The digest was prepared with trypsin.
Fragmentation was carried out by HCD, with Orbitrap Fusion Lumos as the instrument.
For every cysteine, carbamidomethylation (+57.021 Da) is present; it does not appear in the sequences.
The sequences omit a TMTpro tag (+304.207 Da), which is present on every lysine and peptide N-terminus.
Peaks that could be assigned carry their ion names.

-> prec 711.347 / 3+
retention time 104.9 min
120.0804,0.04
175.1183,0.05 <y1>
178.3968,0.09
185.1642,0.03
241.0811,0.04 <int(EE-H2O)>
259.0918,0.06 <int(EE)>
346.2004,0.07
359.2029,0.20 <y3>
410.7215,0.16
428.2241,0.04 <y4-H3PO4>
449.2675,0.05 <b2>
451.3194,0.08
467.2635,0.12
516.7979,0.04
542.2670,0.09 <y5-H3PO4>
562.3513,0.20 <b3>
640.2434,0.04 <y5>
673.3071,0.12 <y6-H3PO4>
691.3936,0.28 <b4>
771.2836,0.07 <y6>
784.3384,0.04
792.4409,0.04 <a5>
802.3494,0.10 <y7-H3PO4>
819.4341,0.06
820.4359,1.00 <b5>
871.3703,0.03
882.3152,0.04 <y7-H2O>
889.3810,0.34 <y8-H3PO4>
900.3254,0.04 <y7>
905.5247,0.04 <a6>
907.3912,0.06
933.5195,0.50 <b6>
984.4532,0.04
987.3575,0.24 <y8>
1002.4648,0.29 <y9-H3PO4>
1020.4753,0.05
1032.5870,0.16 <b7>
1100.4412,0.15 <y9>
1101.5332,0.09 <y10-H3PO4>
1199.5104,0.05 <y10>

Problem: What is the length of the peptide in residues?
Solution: It contains 16 residues.

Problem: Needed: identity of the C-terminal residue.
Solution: R (arginine).

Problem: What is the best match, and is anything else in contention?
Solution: SGLEELVLSEMNS(ph)PSR, very high

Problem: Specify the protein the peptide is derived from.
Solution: GRIP1-associated protein 1 (GRIPAP1, Q4V328), residues 643 to 658.

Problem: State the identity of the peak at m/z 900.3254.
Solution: That peak, m/z 900.3254, is y7: the last 7 residues (EMNSPSR), charge 1+.

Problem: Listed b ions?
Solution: b2, b3, b4, b5, b6 and b7.